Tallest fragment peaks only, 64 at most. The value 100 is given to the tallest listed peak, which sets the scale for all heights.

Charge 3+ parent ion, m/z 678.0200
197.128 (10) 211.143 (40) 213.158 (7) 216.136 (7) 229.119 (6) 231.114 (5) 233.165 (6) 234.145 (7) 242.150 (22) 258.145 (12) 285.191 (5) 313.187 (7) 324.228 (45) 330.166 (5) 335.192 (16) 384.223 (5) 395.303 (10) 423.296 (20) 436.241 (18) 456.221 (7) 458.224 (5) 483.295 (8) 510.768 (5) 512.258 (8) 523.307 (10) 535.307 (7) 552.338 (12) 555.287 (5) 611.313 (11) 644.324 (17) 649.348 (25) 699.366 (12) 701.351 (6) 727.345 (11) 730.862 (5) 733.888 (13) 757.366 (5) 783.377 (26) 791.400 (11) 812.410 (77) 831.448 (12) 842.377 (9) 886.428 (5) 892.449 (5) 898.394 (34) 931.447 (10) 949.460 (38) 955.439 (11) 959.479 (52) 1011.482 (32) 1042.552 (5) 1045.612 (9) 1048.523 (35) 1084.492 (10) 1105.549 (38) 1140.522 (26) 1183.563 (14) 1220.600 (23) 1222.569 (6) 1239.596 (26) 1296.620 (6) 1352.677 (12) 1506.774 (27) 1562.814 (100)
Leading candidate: AVAAGLTDINFFYNVTTSK
Probability: 99%
Calculated monoisotopic mass: 2031.0313 Da; Mass error: +3.4 ppm; Protein match: Protein involved in gliding motility SprD (SAMN05444388_108159, A0A1M5RII7); Observed mass: 2031.038 Da
Peak labels: {"y2 +SK": 234.145, "y3 +T": 335.192, "y4 +T": 436.241, "y5 +V": 535.307, "y6 +N": 649.348, "y7 +Y": 812.410, "y8 +F": 959.479, "y10 +NF": 1220.600, "b3 +AVA": 242.150, "b4 +A": 313.187, "b6 +GL": 483.295, "b8 +TD": 699.366, "y2-H2O": 216.136, "a4": 285.191, "internal LTD": 330.166}

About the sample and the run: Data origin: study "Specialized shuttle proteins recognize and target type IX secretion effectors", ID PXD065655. Biological source: Flavobacterium johnsoniae. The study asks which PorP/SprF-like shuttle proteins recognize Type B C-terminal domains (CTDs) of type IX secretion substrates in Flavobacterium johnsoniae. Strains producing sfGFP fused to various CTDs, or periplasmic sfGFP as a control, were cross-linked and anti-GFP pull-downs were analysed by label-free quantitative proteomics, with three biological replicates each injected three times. Sample details: strain: CJ1827 (streptomycin-resistant derivative of ATCC 17061); material: cell lysate; medium: Casitone Yeast Extract (CYE); extract: anti-GFP co-immunoprecipitation after DSSO cross-linking. Digestion of the proteins employed trypsin. The spectra were recorded on Q Exactive Plus. Processing: isotope clusters collapsed and converted to charge 1; other peaks left as measured.